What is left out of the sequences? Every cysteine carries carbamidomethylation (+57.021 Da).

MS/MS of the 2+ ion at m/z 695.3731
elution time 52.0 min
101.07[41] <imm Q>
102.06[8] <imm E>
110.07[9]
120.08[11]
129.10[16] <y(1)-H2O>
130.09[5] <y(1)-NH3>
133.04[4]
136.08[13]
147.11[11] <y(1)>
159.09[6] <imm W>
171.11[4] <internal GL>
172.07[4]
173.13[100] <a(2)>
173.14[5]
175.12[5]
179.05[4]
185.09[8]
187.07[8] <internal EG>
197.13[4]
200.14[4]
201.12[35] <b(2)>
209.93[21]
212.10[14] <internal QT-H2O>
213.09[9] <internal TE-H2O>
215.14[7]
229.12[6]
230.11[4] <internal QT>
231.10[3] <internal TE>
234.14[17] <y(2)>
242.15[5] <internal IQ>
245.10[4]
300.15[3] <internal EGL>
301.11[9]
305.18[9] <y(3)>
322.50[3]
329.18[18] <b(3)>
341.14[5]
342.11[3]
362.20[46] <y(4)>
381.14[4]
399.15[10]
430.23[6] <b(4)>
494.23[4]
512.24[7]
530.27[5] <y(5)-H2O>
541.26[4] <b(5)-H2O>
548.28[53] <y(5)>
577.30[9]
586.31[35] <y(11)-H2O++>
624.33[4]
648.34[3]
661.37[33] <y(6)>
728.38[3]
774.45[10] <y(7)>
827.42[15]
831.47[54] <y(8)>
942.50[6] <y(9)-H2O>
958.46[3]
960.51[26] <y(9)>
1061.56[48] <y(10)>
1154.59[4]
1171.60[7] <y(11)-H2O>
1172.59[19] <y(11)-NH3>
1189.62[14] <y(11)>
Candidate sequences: {"SIQTEGLLWGASK": "99%"}
Molecular formula: C62H100N16O20; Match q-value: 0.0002; Protein match: Elongation factor 1-delta-like isoform X1 (LOC116290423, A0A6P8HL25); Residues: 218-230

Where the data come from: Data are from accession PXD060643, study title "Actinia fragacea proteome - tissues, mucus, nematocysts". Sample from Actinia fragacea. Sample conditions: extract: SDT buffer protein extract, trypsin digest. Enzyme: trypsin. Acquired on Q Exactive HF.